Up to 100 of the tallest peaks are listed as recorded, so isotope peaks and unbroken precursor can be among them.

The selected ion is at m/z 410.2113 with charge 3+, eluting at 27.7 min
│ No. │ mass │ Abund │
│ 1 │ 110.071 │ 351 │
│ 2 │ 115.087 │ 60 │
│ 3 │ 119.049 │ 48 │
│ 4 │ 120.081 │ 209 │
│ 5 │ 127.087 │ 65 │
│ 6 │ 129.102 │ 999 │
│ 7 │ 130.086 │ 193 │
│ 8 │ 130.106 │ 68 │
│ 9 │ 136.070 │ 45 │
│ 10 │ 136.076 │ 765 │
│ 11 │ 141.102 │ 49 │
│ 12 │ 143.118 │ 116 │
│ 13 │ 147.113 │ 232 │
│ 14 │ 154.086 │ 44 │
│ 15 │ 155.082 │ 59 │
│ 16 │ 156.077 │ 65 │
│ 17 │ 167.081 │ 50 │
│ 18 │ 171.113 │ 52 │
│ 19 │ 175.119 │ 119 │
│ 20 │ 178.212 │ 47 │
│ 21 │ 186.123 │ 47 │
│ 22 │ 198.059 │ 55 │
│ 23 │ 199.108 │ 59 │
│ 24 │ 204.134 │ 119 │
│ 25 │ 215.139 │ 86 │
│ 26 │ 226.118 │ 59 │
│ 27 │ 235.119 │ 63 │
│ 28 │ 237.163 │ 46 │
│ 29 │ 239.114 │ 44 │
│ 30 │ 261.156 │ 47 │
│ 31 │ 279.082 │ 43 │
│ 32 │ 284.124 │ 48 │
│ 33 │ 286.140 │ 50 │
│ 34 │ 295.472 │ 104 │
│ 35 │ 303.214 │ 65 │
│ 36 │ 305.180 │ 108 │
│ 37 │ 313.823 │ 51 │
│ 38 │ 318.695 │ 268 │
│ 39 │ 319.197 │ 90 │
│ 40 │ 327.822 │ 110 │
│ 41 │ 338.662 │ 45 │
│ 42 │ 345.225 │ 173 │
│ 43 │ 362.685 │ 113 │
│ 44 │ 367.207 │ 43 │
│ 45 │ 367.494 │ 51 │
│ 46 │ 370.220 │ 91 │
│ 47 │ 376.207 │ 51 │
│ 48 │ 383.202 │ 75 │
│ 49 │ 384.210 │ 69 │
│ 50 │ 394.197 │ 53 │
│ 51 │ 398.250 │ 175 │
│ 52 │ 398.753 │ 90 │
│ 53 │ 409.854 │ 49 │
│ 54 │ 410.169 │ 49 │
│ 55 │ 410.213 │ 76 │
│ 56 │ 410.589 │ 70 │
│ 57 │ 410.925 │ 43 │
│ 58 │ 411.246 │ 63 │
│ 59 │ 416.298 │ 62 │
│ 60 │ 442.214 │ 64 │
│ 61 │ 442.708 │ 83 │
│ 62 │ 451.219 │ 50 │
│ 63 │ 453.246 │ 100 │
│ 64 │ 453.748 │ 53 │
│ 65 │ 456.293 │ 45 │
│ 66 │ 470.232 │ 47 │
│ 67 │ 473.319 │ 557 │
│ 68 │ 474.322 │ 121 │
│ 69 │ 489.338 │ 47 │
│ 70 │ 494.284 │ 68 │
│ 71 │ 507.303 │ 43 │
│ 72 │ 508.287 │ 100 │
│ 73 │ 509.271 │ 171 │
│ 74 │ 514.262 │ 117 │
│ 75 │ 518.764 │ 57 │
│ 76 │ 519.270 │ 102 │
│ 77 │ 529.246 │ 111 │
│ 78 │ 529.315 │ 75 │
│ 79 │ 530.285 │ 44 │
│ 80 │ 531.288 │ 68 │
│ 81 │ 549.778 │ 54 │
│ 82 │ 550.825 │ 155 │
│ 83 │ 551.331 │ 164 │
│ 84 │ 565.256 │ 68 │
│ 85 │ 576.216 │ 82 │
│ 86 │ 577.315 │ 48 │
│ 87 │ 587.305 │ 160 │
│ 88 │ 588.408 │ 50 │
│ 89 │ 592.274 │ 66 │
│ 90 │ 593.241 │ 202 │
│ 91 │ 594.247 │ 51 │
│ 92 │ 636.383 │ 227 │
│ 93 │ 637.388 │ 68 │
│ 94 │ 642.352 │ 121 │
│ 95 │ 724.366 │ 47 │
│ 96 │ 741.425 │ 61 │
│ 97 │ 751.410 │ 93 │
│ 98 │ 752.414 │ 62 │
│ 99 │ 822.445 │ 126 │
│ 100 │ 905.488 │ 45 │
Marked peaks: y1-18 (129.102) | y1-17 (130.086) | y1-18+i (130.106) | immonium Y (136.076) | y1 (147.113) | y4^2 (237.163) | y2 (303.214) | y5^2 (318.695) | y5^2+i (319.197) | y6-18^2 (367.207) | y6^2 (376.207) | parent^3 (410.213) | y3 (416.298) | y4-17 (456.293) | y4 (473.319) | y4+i (474.322) | b5-64 (529.246) | b5-17 (576.216) | b5 (593.241) | b5+i (594.247) | y5 (636.383) | y5+i (637.388) | y6 (751.410) | y6+i (752.414) | y7 (822.445) | y8-64 (905.488)
Plausible peptides:
* KMM(+15.99)ADYGIRK | 0.70
* KM(+15.99)MADYGIRK | 0.25
Species: Homo sapiens; Neutral mass: 1227.612 Da

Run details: The specimen is from Homo sapiens. Sample conditions: extract: HLA-I bound peptides (immunoprecipitation). Was there a digestion step? No, the peptides were measured without protease treatment. The spectra come from Orbitrap Fusion Lumos, and fragmentation was by HCD.